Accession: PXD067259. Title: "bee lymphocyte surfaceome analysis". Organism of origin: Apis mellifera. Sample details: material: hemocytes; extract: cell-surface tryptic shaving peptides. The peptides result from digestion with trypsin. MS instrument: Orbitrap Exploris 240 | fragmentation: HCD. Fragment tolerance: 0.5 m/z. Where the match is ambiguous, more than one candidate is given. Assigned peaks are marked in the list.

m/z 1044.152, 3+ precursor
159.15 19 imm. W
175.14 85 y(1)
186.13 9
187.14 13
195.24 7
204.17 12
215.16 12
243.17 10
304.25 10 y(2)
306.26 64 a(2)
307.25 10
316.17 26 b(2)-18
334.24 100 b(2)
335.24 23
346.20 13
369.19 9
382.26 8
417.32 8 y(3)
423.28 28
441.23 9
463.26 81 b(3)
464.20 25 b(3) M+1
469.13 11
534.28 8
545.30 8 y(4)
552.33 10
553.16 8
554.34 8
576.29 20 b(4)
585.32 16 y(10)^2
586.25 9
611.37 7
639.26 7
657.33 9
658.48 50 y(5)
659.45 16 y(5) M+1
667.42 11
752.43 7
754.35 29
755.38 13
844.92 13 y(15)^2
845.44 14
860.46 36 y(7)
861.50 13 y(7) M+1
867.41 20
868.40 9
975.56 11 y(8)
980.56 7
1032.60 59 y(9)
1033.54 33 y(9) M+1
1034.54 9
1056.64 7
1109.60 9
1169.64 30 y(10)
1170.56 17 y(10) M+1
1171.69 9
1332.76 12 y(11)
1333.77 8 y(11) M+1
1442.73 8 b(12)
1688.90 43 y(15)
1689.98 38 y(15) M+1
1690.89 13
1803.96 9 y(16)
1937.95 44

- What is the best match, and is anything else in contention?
  FWEIISDEHGIDPTGTYHGDSDLQLER
Confidence: near certain

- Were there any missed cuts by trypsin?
  Missed cleavages: none.